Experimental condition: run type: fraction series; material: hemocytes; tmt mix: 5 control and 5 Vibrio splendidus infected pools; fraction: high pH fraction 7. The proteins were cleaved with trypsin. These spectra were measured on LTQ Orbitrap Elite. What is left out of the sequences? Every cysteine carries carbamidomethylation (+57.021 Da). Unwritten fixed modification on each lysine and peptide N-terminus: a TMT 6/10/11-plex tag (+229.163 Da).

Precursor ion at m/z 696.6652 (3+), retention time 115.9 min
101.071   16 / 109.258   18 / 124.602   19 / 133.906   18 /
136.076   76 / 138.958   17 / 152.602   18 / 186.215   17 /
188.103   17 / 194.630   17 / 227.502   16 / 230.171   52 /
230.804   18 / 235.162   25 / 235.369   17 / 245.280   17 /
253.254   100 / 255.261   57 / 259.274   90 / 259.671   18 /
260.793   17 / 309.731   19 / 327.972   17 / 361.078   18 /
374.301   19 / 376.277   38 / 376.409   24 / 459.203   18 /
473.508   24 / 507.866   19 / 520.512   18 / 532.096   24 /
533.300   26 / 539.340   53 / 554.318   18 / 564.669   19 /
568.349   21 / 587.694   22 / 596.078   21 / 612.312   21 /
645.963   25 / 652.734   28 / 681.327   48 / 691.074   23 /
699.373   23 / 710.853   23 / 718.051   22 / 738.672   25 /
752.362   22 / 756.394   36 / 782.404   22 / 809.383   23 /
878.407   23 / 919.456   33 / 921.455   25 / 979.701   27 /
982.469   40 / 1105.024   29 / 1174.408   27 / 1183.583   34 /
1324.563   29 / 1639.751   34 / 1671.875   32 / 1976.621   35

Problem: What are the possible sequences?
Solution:
1. FCGSAGCSLYGCYK - 0.99

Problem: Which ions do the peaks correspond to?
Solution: y1 376.28 | y2 539.34 | y3 699.37 | y4 756.39 | y5 919.46 | b4 681.33 | b5 752.36 | b6 809.38 | imm. Y 136.08 | tag ion 230.17